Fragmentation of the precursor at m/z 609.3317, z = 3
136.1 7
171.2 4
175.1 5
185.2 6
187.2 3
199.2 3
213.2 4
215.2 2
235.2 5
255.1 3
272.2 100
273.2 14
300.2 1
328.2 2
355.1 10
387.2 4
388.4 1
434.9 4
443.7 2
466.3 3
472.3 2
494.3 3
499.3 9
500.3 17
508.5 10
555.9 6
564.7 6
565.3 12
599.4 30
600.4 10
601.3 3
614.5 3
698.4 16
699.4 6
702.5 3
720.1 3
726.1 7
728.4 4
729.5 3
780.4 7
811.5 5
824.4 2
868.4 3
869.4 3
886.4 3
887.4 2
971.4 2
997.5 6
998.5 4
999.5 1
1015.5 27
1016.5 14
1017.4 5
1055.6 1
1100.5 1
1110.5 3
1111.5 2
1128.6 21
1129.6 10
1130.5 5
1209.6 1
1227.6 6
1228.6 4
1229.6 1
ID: TLNHVYGTELVVLDPR
Confidence: confident
PTMs: none
Matched intensity: 74%
Backbone bonds with an ion: 12 of 15
Protein match: Melanoma-associated antigen E1 (Magee1, Q6PCZ4)
Location: 754-769
Order not shown by the fragments: T1-L2, N3-H4, G7-T8
Annotation:
136.1 7 immonium Y
171.2 4 ?
175.1 5 y1
185.2 6 ?
187.2 3 a2
199.2 3 ?
213.2 4 ?
215.2 2 b2
235.2 5 ?
255.1 3 y2-17
272.2 100 y2
273.2 14 ?
300.2 1 ?
328.2 2 ?
355.1 10 ?
387.2 4 y3
388.4 1 y3 13C
434.9 4 ?
443.7 2 b8(2+)
466.3 3 b4
472.3 2 ?
494.3 3 ?
499.3 9 b9-18(2+)
500.3 17 y4
508.5 10 b9(2+)
555.9 6 ?
564.7 6 ?
565.3 12 b5
599.4 30 y5
600.4 10 y5 13C
601.3 3 ?
614.5 3 b11(2+)
698.4 16 y6
699.4 6 y6 13C
702.5 3 ?
720.1 3 ?
726.1 7 ?
728.4 4 b6
729.5 3 ?
780.4 7 ?
811.5 5 y7
824.4 2 ?
868.4 3 b8-18
869.4 3 ?
886.4 3 b8
887.4 2 b8 13C
971.4 2 ?
997.5 6 b9-18
998.5 4 ?
999.5 1 ?
1015.5 27 b9
1016.5 14 b9 13C
1017.4 5 ?
1055.6 1 ?
1100.5 1 ?
1110.5 3 b10-18
1111.5 2 ?
1128.6 21 b10
1129.6 10 b10 13C
1130.5 5 ?
1209.6 1 ?
1227.6 6 b11
1228.6 4 b11 13C
1229.6 1 ?

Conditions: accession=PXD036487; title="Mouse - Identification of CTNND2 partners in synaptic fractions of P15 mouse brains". The sample analysed here came from Mus musculus. Recorded for this sample: strain: Swiss; material: brain synaptic membrane fraction; time: postnatal day 15. The proteins underwent trypsin digestion. Acquisition: HCD on Orbitrap Fusion. Fragment tolerance: 0.5 m/z.